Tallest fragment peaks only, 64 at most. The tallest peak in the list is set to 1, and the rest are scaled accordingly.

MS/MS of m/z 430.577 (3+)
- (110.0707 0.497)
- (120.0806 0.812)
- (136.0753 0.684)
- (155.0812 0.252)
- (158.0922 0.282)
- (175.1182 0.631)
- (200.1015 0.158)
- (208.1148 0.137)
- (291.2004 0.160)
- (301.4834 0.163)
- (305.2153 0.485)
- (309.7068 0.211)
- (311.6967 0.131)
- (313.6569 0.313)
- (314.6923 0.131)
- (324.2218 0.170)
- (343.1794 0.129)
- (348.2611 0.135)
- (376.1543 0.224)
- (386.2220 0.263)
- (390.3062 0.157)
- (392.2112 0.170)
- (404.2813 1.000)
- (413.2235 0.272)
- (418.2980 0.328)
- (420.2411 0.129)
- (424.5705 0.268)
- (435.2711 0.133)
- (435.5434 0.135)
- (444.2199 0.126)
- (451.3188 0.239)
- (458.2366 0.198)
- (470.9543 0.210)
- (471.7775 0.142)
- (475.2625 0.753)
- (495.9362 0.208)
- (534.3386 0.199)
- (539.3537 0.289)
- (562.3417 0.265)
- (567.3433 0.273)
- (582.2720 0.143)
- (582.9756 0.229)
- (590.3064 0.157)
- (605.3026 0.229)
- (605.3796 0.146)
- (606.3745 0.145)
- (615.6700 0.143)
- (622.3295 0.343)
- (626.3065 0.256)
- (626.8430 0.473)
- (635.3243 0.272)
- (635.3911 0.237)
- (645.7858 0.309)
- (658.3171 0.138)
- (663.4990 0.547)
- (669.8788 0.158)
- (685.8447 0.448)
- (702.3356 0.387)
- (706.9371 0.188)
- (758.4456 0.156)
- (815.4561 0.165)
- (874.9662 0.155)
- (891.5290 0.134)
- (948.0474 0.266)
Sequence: [TMTpro]-VYTFNSVR (probable, 95%)
Molecular formula: C53[13C]7H93N13[15N]2O16 | Matched intensity: 38% | Measured neutral mass: 1288.709 Da | Order not shown by the fragments: N5-V7
Explained peaks: 175.12 (y1); 475.26 (y4); 622.33 (y5); 208.11 (y5+++); 404.28 (b1); 567.34 (b2); 815.46 (b4); 158.09 (y1-NH3); 458.24 (y4-NH3); 605.30 (y5-NH3); 539.35 (a2); 424.57 (prec-H2O+++); 120.08 (imm(F)); 136.08 (imm(Y)); 305.22 (cleaved tag)

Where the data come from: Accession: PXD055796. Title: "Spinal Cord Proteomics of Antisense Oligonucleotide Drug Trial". The sample analysed here came from Homo sapiens. Experimental condition: run type: fraction series; material: spinal cord tissue; extract: high-pH reversed-phase peptide fraction; fraction: 05. Proteins were proteolysed with trypsin. Which instrument and fragmentation? Orbitrap Astral and HCD.